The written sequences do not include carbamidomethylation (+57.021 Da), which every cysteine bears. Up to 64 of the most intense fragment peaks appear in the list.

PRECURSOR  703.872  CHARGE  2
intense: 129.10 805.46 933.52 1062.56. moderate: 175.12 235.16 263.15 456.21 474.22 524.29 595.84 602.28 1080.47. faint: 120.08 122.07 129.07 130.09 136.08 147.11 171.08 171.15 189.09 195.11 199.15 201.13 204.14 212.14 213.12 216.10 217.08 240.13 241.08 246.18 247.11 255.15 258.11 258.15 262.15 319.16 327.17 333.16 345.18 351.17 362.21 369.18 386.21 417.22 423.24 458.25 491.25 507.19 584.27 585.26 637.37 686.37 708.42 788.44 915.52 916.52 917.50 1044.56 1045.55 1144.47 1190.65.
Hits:
1) SEKEQPAITTFR | 0.99
Modified residues: none
Observed mass: 1405.729 Da
Assignments:
805.46 → y7
1062.56 → y9
933.52 → y8
474.22 → b4
595.84 → y10²⁺
456.21 → b4-H2O
602.28 → b5
175.12 → y1
524.29 → y4
240.13 → int(EK-H2O)
386.21 → int(KEQ)
217.08 → b2
708.42 → y6
189.09 → a2
584.27 → b5-H2O
345.18 → b3
258.15 → int(EK)
637.37 → y5
120.08 → immonium F
1190.65 → y10
1044.56 → y9-H2O
788.44 → y7-NH3
327.17 → b3-H2O
423.24 → y3
915.52 → y8-H2O

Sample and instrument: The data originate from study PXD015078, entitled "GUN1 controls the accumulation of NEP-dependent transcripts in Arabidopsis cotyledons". Sample: Arabidopsis thaliana. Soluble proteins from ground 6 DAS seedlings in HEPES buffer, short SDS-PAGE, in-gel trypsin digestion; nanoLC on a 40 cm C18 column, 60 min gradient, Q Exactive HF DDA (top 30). Sample conditions: strain: Col-0; genotype: wild type; material: seedlings (cotyledons); treatment: lincomycin; time: 6 days after sowing; extract: soluble protein fraction. The proteins had been digested by trypsin.